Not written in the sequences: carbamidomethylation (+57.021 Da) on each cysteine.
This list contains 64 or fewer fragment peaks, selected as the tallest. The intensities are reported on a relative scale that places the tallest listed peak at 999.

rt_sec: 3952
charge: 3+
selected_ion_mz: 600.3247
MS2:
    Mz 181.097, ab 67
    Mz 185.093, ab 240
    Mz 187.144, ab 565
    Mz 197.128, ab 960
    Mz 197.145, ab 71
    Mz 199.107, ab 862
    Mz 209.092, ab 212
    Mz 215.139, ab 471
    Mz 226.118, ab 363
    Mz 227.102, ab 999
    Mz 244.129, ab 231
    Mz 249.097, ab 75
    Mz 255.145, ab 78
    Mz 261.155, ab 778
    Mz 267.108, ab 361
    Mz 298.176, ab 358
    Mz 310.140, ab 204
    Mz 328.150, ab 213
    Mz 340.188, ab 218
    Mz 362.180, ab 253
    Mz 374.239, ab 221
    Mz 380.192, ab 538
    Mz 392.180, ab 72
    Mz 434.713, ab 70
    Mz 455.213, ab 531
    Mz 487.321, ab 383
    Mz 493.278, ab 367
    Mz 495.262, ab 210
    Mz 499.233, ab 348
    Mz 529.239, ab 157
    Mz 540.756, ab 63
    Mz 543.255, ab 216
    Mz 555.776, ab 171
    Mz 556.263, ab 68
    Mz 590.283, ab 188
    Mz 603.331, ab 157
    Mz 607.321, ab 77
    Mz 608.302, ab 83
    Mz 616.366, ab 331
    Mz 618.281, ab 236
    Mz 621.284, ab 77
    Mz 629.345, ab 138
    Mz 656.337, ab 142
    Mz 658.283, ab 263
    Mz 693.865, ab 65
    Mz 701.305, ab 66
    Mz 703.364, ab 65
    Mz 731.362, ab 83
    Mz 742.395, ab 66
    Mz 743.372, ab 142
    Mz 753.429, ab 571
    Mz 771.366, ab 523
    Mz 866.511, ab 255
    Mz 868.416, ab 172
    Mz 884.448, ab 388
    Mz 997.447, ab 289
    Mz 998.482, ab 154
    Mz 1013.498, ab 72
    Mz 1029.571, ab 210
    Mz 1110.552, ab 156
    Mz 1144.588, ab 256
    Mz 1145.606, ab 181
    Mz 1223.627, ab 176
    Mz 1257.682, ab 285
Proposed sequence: ITTPELDYIHELINK (almost certain, 99%)
Mods: none
Monoisotopic mass: 1797.9513 Da
Mass error: +0.6 ppm
Explained intensity: 55%
Protein match: Galactokinase-like protein (LMXM_34_2740, E9B6F3)
Precursor neutral mass: 1797.952 Da
Order not fixed by the main ion series: I1-T2, N14-K15
Explained peaks: 261.155 y2, 374.239 y3, 487.321 y4, 616.366 y5, 753.429 y6, 866.511 y7, 1029.571 y8, 1144.588 y9, 1257.682 y10, 629.345 y10 2+, 693.865 y11 2+, 742.395 y12 2+, 495.262 y12 3+, 215.139 b2, 244.129 y2-NH3, 197.128 b2-H2O, 298.176 b3-H2O, 187.144 a2, 310.140 internal-TPE-H2O, 328.150 internal-TPE, 340.188 internal-PEL, 362.180 internal-IHE-H2O, 380.192 internal-IHE, 392.180 internal-LDY, 455.213 internal-PELD, 493.278 internal-IHEL, 529.239 internal-DYIH, 543.255 internal-YIHE, 731.362 internal-PELDYI

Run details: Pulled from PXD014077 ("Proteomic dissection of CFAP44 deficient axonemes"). The sample was sourced from Leishmania mexicana MHOM/GT/2001/U1103. Recorded for this sample: strain: MHOM/GT/2001/U1103 Cas9 T7; material: flagellar skeletons (axonemes) of promastigotes; genotype: parental (Cas9 T7); extract: detergent- and salt-insoluble flagellar skeleton fraction. Proteins were cut into peptides with trypsin. How were the spectra acquired? On Q Exactive, using HCD.